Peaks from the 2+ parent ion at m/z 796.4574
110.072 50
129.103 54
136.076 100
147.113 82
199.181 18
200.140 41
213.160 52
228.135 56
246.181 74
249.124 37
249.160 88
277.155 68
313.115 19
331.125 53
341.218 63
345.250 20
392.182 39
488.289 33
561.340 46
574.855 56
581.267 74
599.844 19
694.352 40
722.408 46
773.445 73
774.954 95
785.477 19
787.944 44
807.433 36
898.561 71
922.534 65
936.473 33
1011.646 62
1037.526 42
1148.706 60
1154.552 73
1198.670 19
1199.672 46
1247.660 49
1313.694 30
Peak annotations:
y1 +K: 147.113
y2 +V: 246.181
y3 +V: 345.250
y7: 785.477
y8 +L: 898.561
y9 +L: 1011.646
y10 +H: 1148.706
y10^2+: 574.855
b3 +[Carbamyl]-ASE: 331.125
b5 +LH: 581.267
b6 +L: 694.352
b7 +L: 807.433
b8 +E: 936.473
b9 +T: 1037.526
b11 +PL: 1247.660
y1-18: 129.103
b3-18: 313.115
p-17^2+: 787.944
int LV: 213.160
immonium H: 110.072
Matches: {"[Carbamyl]-ASELHLLETPLVVK": 0.99}
Backbone bonds with an ion: 10 of 13
Protein: Protein ELYS (AHCTF1, Q8WYP5)
Position in protein: 1167-1180
Organism: Homo sapiens
Neutral mass: 1590.900 Da

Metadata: Organism: Homo sapiens. Sample details: material: cells; strain: 143B.TK- and its rho0 derivative (mixed); method: SILAC labelling, Q Exactive; silac mix: rho0 cells versus parental 143B.TK- cells. Enzymatic digestion was performed using trypsin. Note that fragmentation was by HCD.